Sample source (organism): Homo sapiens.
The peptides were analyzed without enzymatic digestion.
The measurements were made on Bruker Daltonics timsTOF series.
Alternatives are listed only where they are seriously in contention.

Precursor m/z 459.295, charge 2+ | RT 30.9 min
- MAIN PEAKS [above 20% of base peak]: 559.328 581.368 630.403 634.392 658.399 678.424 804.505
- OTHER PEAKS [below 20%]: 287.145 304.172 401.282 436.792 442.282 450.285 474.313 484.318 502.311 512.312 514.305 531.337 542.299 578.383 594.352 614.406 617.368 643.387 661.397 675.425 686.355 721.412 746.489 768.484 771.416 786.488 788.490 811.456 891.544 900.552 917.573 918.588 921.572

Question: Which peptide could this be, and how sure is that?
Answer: FRVVGVKL [99%]

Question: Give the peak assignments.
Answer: 630.403 is a6+ | 658.399 is b6+ | 559.328 is b5+ | 917.573 is p+ | 786.488 is b7+ | 542.299 is b5-NH3+ | 918.588 is p+ isotope | 502.311 is b4+ | 474.313 is a4+ | 287.145 is b2-NH3+ | 531.337 is a5+ | 304.172 is b2+ | 450.285 is p-H2O++ | 768.484 is b7-H2O+ | 614.406 is y6+

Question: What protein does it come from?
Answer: Ena/VASP-like protein (EVL, Q9UI08), residues 47 to 54.

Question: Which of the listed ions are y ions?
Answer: y6.

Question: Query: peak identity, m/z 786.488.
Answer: m/z 786.488, ion b7+, the first 7 residues (FRVVGVK), charge 1+.

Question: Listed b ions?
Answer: b2, b4, b5, b6 and b7.